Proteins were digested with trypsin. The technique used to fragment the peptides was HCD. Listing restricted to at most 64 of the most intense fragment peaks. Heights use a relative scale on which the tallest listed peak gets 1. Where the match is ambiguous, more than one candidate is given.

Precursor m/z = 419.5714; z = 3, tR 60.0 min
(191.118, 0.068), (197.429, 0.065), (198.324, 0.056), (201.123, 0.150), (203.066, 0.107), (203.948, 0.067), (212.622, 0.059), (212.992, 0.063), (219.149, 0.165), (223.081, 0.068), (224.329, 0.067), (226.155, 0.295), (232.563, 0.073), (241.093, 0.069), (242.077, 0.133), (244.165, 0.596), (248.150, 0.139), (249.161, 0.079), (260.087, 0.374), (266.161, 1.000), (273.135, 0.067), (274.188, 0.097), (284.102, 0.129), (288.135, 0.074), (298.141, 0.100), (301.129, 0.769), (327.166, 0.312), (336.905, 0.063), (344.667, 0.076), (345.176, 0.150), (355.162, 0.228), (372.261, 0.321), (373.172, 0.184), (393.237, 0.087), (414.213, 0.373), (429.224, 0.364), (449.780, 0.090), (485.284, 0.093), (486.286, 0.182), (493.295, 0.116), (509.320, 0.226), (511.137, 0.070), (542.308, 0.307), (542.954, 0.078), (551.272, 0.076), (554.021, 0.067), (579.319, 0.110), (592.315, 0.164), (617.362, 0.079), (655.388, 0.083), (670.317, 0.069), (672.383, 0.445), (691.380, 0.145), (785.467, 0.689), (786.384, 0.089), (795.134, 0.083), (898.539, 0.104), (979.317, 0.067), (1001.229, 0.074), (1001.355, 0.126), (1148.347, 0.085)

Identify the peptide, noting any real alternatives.
1. VGDSIIYHKPK (very strong, 99%)

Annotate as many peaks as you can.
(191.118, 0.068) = ?, (197.429, 0.065) = ?, (198.324, 0.056) = ?, (201.123, 0.150) = ?, (203.066, 0.107) = ?, (203.948, 0.067) = ?, (212.622, 0.059) = ?, (212.992, 0.063) = ?, (219.149, 0.165) = ?, (223.081, 0.068) = ?, (224.329, 0.067) = ?, (226.155, 0.295) = y(2)-H2O, (232.563, 0.073) = ?, (241.093, 0.069) = ?, (242.077, 0.133) = int(GDS-H2O), (244.165, 0.596) = y(2), (248.150, 0.139) = ?, (249.161, 0.079) = ?, (260.087, 0.374) = int(GDS), (266.161, 1.000) = ?, (273.135, 0.067) = ?, (274.188, 0.097) = ?, (284.102, 0.129) = ?, (288.135, 0.074) = ?, (298.141, 0.100) = ?, (301.129, 0.769) = ?, (327.166, 0.312) = ?, (336.905, 0.063) = ?, (344.667, 0.076) = ?, (345.176, 0.150) = ?, (355.162, 0.228) = ?, (372.261, 0.321) = y(3), (373.172, 0.184) = int(GDSI), (393.237, 0.087) = y(6)++, (414.213, 0.373) = int(IYH), (429.224, 0.364) = int(YHK), (449.780, 0.090) = y(7)++, (485.284, 0.093) = ?, (486.286, 0.182) = ?, (493.295, 0.116) = y(8)++, (509.320, 0.226) = y(4), (511.137, 0.070) = ?, (542.308, 0.307) = int(IYHK), (542.954, 0.078) = ?, (551.272, 0.076) = ?, (554.021, 0.067) = ?, (579.319, 0.110) = y(10)++, (592.315, 0.164) = ?, (617.362, 0.079) = ?, (655.388, 0.083) = ?, (670.317, 0.069) = ?, (672.383, 0.445) = y(5), (691.380, 0.145) = ?, (785.467, 0.689) = y(6), (786.384, 0.089) = ?, (795.134, 0.083) = ?, (898.539, 0.104) = ?, (979.317, 0.067) = ?, (1001.229, 0.074) = ?, (1001.355, 0.126) = ?, (1148.347, 0.085) = ?

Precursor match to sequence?
That is an error of -0.1 ppm, since the calculated m/z is 419.5714.